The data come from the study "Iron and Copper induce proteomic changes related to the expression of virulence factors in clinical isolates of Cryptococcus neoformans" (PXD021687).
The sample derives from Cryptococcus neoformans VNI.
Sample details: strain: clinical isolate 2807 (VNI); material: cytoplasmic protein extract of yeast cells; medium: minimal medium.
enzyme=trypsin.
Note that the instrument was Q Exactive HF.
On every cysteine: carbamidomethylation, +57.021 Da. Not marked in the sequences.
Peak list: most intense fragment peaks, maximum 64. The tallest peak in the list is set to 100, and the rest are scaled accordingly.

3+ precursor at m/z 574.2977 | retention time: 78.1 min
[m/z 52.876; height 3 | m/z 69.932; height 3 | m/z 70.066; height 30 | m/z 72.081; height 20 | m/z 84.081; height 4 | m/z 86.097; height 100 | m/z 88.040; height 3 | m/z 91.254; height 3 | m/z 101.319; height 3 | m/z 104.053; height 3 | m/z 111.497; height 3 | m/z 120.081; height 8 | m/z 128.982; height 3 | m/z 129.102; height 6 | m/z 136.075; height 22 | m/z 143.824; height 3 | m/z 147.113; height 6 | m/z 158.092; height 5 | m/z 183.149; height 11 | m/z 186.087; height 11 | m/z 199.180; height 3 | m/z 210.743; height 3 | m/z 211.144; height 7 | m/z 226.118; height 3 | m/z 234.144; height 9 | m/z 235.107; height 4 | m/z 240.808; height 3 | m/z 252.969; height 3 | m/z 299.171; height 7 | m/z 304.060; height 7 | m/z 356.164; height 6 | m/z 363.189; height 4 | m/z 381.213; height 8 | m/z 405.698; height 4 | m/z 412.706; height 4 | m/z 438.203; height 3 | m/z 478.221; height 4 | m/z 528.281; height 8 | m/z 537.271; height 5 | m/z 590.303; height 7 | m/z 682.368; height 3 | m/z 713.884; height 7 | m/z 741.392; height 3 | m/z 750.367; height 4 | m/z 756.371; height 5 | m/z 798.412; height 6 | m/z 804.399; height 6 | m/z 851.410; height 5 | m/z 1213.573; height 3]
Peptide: LPGQGHYAVGNVFFSK
ID confidence: 0.99
Modifications: none | Share of listed intensity explained: 72% | Backbone bonds with an ion: 10 of 15 | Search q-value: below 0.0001 | Neutral mass: 1719.871 Da
Peak labels: {"86.097": "imm L/I", "70.066": "imm P", "136.075": "imm Y", "72.081": "imm V", "183.149": "a2", "186.087": "int(GQ)", "234.144": "y2", "381.213": "y3", "120.081": "imm F", "528.281": "y4", "211.144": "b2", "590.303": "b6", "798.412": "y7", "804.399": "y15^2", "129.102": "y1-H2O", "147.113": "y1", "158.092": "int(GQ-CO)", "84.081": "imm K-NH3", "235.107": "int(YA)", "412.706": "b8^2", "741.392": "y6"}